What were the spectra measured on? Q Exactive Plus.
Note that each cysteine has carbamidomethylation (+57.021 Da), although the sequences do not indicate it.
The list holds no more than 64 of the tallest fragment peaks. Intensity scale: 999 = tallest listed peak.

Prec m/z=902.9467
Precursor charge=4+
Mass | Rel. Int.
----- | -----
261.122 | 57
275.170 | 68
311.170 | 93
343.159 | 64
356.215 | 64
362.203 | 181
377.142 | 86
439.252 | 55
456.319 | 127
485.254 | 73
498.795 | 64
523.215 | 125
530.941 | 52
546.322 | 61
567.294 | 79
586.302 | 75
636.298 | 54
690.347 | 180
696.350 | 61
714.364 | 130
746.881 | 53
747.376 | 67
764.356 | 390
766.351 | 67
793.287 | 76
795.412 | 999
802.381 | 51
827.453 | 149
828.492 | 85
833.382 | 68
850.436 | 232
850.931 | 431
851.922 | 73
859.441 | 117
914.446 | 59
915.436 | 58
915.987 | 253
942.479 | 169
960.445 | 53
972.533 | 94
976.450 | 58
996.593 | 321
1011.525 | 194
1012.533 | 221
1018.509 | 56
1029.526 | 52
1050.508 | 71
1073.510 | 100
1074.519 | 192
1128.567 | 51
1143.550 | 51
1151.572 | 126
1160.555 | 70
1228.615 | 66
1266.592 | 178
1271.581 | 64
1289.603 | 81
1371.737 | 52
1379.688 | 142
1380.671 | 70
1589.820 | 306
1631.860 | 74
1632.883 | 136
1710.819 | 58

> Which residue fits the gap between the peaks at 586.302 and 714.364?
The gap amounts to 128.062; the matching residue is glutamine (Q) at residue mass 128.059.

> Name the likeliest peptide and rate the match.
LLEETQLDMSEFDNLLQPIIDTCTKDAISAGK
Probability correct: 99%

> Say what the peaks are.
275.170 y3
343.159 internal-DNL
356.215 b3
362.203 y4
377.142 internal-FDN
439.252 internal-PIID
485.254 b4
546.322 y6
567.294 y11-H2O(2+)
586.302 b5
690.347 y13(2+)
696.350 b6-H2O
714.364 b6
746.881 y14(2+)
747.376 y14(2+) M+1
795.412 y15(2+)
827.453 b7
850.436 y16-H2O(2+)
850.931 y16-NH3(2+)
859.441 y16(2+)
915.987 y17(2+)
942.479 b8
972.533 y18(2+)
1029.526 y19(2+)
1050.508 y10
1073.510 b9
1143.550 b10-NH3
1151.572 y11
1160.555 b10
1266.592 y12
1271.581 b11-H2O
1289.603 b11
1379.688 y13
1380.671 y13 M+1
1589.820 y15

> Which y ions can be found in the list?
y3, y4, y6, y10, y11, y12, y13, y14, y15, y16, y17, y18 and y19.